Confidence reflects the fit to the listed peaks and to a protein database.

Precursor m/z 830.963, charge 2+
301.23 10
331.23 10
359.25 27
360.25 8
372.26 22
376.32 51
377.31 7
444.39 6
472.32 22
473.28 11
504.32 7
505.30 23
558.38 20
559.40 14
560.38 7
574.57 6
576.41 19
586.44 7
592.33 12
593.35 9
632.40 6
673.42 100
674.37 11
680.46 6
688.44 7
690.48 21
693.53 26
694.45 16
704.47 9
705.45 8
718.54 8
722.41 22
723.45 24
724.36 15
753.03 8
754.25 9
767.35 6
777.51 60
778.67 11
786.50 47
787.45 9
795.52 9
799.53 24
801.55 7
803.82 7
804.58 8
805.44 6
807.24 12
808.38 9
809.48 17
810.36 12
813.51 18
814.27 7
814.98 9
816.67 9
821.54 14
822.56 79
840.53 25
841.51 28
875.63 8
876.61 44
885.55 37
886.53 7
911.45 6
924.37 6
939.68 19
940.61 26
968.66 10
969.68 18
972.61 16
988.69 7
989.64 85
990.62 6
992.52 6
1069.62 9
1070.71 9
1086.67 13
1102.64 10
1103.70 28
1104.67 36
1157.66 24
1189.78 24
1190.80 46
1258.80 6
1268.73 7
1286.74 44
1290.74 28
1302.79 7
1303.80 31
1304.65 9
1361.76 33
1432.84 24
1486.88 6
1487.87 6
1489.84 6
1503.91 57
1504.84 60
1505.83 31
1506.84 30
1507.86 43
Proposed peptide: (tmt)-EISYVFTSEK(tmt)
ID confidence: 99%
Competing matches: none in contention
Modified residues: a TMT 6/10/11-plex tag on the N-terminus and a TMT 6/10/11-plex tag on K10; Chemical formula: C71[13C]8H123N13[15N]2O23; Cleavages seen: 9 of 9; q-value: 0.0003; Protein: E3 ubiquitin-protein ligase SHPRH (SHPRH, Q149N8); Protein positions: 1486-1495; Species: Homo sapiens; Precursor neutral mass: 1659.911 Da
Ions assigned: 376.32 [y(1)]; 359.25 [b(1)]; 693.53 [y(4)]; 840.53 [y(5)]; 1189.78 [y(8)]; 505.30 [y(2)]; 472.32 [b(2)]; 722.41 [b(4)]; 939.68 [y(6)]; 821.54 [b(5)]; 592.33 [y(3)]; 331.23 [a(1)]; 968.66 [b(6)]; 1102.64 [y(7)]; 704.47 [b(4)-18]; 1069.62 [b(7)]; 360.25 [b(1) isotope]; 586.44 [y(8)-18^2]; 377.31 [y(1) isotope]; 1302.79 [y(9)]; 444.39 [a(2)]

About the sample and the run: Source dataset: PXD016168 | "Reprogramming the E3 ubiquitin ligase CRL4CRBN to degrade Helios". The origin of the sample is Homo sapiens. Sample details: run type: fraction series; strain: Jurkat; material: cells; health: T-cell acute lymphoblastic leukemia cell line; time: 4 hours; tmt channels: vehicle (DMSO) x3, ALV1 1 µM, ALV2 1 µM; fraction: 13. Digestion of the proteins employed trypsin. These are CID spectra acquired on Orbitrap Fusion Lumos. Expect fragment mass errors of up to 0.5 m/z.